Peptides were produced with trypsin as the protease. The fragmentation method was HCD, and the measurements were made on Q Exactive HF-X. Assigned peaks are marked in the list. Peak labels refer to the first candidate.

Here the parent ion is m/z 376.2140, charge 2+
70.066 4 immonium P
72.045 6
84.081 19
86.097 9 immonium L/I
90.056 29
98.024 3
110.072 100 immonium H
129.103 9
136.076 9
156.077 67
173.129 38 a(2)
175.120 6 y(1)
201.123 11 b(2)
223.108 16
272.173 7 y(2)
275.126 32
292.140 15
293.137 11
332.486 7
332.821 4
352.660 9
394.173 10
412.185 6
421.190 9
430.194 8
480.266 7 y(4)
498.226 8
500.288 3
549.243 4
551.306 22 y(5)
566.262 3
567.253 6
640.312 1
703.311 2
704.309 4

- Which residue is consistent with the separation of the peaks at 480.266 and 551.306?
  Difference 71.040, in line with alanine (A) (residue mass 71.037).

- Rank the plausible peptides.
  - SLAAHPR	90%

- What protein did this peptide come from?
  Transcription factor 20 (Tcf20, Q9EPQ8), residues 1806 to 1812 (shared; other genes: 1).

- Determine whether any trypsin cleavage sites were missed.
  None were missed.